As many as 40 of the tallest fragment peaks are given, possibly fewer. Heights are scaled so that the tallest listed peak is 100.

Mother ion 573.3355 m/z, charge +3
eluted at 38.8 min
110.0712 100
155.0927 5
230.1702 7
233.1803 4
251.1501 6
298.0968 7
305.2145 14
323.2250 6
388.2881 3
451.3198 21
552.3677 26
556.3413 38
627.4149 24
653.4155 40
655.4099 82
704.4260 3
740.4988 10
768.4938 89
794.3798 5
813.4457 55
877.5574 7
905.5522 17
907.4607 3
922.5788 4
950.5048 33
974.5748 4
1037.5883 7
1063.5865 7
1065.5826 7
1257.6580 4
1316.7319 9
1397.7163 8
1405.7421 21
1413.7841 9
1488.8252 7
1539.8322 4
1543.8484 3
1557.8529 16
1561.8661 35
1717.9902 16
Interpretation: [+304.2071]-PPGVLHC[+57.0215]TTK[+304.2071]
Probability: 99%
Not ruled out: n/a
PTMs: a TMTpro tag on the N-terminus, carbamidomethylation on C7 and a TMTpro tag on K10
Share of listed intensity explained: 80%
Bond coverage: 8 of 9
Protein match: 2',3'-cyclic-nucleotide 3'-phosphodiesterase (Cnp, P13233)
Protein positions: 245-254
Organism: Rattus norvegicus
Precursor neutral mass: 1716.985 Da
Stretches of unproven order: P2-G3
Peak annotations: 451.3198 y_1+, 552.3677 y_2+, 653.4155 y_3+, 813.4457 y_4+, 950.5048 y_5+, 1063.5865 y_6+, 1316.7319 y_9+, 556.3413 b_3+, 655.4099 b_4+, 768.4938 b_5+, 905.5522 b_6+, 1065.5826 b_7+, 627.4149 a_4+, 740.4988 a_5+, 877.5574 a_6+, 1037.5883 a_7+, 1717.9902 precursor+, 251.1501 int LH, 298.0968 int HC[+57.0215], 110.0712 immonium H, 305.2145 cleaved tag

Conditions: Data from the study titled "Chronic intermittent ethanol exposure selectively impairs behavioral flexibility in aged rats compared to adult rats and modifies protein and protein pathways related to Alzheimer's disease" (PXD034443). This one is from Rattus norvegicus. Experimental condition: material: hippocampus; time: aged (70 weeks old at start); tmt mix: ethanol gavage and water gavage rats; fraction: 12. The proteins had been digested by trypsin. Data were collected on Q Exactive HF.